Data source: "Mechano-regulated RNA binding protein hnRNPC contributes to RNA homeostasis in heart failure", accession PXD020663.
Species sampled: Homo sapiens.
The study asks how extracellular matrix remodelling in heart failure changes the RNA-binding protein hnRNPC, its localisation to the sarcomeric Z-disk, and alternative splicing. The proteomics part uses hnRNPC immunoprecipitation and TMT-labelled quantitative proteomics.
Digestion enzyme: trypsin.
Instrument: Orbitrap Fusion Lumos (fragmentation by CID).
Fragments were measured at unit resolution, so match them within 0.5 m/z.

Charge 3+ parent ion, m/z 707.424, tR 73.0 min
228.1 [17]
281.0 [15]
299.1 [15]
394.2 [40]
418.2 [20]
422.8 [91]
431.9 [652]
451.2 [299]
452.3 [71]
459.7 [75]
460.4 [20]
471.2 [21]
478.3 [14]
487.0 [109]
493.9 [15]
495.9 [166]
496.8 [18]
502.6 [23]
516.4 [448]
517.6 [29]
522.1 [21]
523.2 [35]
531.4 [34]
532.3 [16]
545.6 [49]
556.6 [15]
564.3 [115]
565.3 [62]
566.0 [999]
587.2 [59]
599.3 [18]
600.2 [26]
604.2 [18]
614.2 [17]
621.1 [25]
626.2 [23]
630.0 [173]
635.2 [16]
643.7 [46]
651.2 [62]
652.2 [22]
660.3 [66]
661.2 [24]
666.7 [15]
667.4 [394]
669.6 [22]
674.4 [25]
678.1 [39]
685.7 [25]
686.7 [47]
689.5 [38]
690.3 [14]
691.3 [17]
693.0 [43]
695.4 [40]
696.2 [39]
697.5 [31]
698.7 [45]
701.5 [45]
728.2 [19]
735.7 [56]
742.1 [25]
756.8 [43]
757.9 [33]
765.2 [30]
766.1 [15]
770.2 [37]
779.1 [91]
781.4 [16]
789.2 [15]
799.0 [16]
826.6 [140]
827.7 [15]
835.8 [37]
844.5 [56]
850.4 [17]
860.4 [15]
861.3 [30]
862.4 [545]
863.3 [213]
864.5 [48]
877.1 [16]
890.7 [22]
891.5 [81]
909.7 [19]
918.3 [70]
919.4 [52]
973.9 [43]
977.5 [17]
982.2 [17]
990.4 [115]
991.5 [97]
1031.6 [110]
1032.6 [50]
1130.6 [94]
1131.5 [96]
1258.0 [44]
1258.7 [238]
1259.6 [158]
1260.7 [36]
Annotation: 451.2 is y1+, 564.3 is y2+, 651.2 is y3+, 862.4 is y6+, 431.9 is y6++, 990.4 is y7+, 495.9 is y7++, 418.2 is b1+, 531.4 is b2+, 660.3 is b3+, 861.3 is b6+, 1031.6 is b8+, 516.4 is b8++, 1130.6 is b9+, 566.0 is b9++, 1258.7 is b10+, 630.0 is b10++, 779.1 is b14++, 844.5 is y6-H2O+, 826.6 is b15-H2O++, 452.3 is y1+ isotope, 532.3 is b2+ isotope, 652.2 is y3+ isotope, 661.2 is b3+ isotope, 863.3 is y6+ isotope, 1032.6 is b8+ isotope
Peptide candidates: {"[TMTpro]-LLESGGGLVQPGGSLK[TMTpro]": "99%"}
Theoretical neutral mass: 2119.2498 Da
Intensity explained: 62%
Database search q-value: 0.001